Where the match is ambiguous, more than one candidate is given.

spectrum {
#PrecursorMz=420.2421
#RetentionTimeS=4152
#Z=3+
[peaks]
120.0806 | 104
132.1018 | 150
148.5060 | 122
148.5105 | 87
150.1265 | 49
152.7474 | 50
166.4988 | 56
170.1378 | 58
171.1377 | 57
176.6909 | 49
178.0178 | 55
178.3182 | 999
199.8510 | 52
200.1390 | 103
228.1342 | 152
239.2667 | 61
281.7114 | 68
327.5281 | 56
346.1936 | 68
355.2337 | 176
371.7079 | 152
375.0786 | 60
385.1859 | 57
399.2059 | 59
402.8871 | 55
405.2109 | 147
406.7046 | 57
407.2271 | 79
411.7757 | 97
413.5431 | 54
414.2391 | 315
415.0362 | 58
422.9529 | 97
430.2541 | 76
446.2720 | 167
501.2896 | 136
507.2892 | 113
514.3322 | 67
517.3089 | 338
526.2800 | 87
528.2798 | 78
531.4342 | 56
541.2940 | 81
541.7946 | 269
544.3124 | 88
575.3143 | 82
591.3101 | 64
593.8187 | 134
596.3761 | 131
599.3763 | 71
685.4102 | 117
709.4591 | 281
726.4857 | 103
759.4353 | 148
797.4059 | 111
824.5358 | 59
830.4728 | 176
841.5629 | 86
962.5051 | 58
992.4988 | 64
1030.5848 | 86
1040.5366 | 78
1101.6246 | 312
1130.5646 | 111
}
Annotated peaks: 517.3089 [y5]; 414.2391 [parent-H2O^3]; 1101.6246 [c11]; 830.4728 [c8]; 446.2720 [y4]; 228.1342 [b2]; 759.4353 [c7]; 501.2896 [z5]; 685.4102 [z7]; 507.2892 [y10-H2O^2]; 200.1390 [a2]; 1030.5848 [c10]; 575.3143 [c5]; 430.2541 [z4]
ID: NLTTQALATVAR - very strong, 99%
Molecular formula: C53H95N17O18 | Bond coverage: 6 of 11 | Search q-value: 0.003 | Neutral mass: 1257.704 Da | Order taken from the database: N1-L2, T3-Q5, A6-L7, T9-V10

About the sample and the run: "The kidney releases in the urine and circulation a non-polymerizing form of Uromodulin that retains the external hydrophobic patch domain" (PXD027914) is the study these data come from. Sample conditions: organism: Homo sapiens; method: Orbitrap Fusion Lumos, trypsin digest, EThcD. Proteins were digested with trypsin. How were the ions fragmented? By EThcD.